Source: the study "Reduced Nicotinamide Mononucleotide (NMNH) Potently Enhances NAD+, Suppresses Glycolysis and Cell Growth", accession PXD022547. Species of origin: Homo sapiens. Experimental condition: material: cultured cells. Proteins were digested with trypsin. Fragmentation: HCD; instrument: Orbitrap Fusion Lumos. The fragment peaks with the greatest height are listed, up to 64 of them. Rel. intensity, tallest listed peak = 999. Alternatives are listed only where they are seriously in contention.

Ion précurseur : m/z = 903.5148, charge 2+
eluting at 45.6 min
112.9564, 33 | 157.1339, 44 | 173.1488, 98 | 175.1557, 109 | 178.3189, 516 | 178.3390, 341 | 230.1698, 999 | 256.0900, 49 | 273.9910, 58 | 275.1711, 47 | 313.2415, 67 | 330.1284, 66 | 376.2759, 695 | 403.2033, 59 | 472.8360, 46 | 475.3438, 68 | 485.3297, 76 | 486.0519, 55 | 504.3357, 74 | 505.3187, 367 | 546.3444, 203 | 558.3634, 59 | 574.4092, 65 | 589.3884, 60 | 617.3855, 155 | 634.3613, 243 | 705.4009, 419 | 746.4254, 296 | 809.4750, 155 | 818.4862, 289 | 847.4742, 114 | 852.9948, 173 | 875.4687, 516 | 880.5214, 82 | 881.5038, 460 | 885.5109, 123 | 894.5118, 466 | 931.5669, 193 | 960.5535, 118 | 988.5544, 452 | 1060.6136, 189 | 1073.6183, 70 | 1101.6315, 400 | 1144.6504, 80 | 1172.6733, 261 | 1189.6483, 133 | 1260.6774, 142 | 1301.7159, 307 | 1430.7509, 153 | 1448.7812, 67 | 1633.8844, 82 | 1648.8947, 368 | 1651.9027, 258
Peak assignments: 230.1698 is cleaved tag, 376.2759 is y1, 875.4687 is b6, 894.5118 is parent-H2O^2, 988.5544 is b7, 705.4009 is y4, 1101.6315 is b8, 505.3187 is y2, 1301.7159 is b10, 746.4254 is b5, 818.4862 is y5, 1172.6733 is b9, 634.3613 is y3, 546.3444 is b3, 931.5669 is y6, 1060.6136 is y7, 852.9948 is y11^2, 617.3855 is b4, 809.4750 is y10^2, 1430.7509 is b11, 1260.6774 is y9, 1189.6483 is y8, 960.5535 is a7, 847.4742 is a6, 330.1284 is internal AEE, 589.3884 is a4
Best candidate: TSK(tmt)AEELLAEEK(tmt)
Probability: 99%
Modifications: a TMT 6/10/11-plex tag on K3 and a TMT 6/10/11-plex tag on K12; Monoisotopic mass: 1805.0188 Da; Precursor mass error: -2.1 ppm; Explained intensity: 69%; Backbone bonds with an ion: 11 of 11; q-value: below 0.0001; Measured neutral mass: 1805.015 Da; Order not shown by the fragments: none